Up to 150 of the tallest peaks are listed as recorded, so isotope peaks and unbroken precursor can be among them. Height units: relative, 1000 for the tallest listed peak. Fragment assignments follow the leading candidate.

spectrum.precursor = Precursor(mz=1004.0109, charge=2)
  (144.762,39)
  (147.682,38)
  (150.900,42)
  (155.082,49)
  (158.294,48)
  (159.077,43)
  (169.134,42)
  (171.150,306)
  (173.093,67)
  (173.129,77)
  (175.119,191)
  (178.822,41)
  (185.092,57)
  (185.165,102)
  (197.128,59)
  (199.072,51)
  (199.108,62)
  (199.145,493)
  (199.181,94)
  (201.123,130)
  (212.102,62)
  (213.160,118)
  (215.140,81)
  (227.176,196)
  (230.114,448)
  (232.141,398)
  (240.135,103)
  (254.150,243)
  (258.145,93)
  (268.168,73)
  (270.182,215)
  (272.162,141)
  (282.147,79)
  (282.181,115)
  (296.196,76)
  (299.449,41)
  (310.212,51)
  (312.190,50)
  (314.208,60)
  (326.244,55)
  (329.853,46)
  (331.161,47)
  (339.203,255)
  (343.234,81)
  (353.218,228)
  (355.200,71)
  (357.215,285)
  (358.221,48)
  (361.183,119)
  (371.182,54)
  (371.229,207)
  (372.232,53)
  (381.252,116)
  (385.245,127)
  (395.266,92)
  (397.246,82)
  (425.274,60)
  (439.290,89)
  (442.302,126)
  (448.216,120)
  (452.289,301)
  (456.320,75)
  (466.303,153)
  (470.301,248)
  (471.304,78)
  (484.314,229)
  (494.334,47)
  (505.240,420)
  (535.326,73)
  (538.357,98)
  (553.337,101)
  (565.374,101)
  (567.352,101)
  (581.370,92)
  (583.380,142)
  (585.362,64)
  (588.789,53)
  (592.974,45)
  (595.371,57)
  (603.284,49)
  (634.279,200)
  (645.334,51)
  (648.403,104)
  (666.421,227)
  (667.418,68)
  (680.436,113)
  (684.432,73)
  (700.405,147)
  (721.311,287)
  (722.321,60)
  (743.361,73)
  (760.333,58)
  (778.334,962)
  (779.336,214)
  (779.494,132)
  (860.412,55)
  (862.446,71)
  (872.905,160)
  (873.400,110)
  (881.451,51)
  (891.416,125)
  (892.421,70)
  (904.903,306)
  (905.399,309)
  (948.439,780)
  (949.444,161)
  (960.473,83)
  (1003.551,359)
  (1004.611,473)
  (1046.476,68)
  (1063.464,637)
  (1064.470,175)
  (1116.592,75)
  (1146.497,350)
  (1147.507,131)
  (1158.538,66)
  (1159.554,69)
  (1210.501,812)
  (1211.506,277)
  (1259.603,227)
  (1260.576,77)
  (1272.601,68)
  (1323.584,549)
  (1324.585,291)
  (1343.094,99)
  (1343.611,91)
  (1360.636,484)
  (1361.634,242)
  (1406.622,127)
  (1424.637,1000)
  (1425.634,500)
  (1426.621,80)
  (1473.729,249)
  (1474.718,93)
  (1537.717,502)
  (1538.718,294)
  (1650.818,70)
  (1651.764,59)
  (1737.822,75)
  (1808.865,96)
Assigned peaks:
y1: 175.119
y2: 232.141
y3: 361.183
y4: 448.216
y5: 505.240
y6: 634.279
y7: 721.311
y8: 778.334
y9: 891.416
y10: 948.439
y11: 1063.464
y12: 1210.501
y13: 1323.584
y14: 1424.637
y15: 1537.717
y16: 1650.818
y17: 1737.822
y18: 1808.865
b2: 199.145
b3: 270.182
b4: 357.215
b5: 470.301
b6: 583.380
b7: 684.432
b11: 1116.592
y12-64: 1146.497
y14-64: 1360.636
y14-18: 1406.622
y17-18^2: 860.412
b4-18: 339.203
b5-18: 452.289
b6-18: 565.374
b7-18: 666.421
b8-18: 779.494
a2: 171.150
a5: 442.302
AS internal: 159.077
SL-28 internal: 173.129
LT-18 internal: 197.128
LL-28 internal: 199.181
SL internal: 201.123
LT internal: 215.140
LL internal: 227.176
VAS-18 internal: 240.135
ASL-18 internal: 254.150
VAS internal: 258.145
ASL internal: 272.162
SLL-18 internal: 296.196
SLL internal: 314.208
VASL internal: 371.229
ASLL internal: 385.245
b4 13C: 358.221
VASL internal 13C: 372.232
b5 13C: 471.304
y8 13C: 779.336
y9 13C: 892.421
y10 13C: 949.444
y11 13C: 1064.470
y12-64 13C: 1147.507
y12 13C: 1211.506
y13 13C: 1324.585
y14-64 13C: 1361.634
y14 13C: 1425.634
y15 13C: 1538.718
First choice: VVASLLTLM[Oxidation]DGIGSEGSEGR (99%)
Molecular formula: C83H143N23O32S
Calculated mass: 2005.9990 Da
Cleavages seen: 18 of 19
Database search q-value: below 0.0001
From protein: ATPase family gene 2 protein homolog A (Afg2a, Q3UMC0)
Protein positions: 473-492

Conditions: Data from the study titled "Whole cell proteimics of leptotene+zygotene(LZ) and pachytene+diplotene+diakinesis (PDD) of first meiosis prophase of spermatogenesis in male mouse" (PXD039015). Sampled organism(s): Mus musculus. Proteolysis: trypsin. Recorded with HCD fragmentation (instrument: Q Exactive Plus).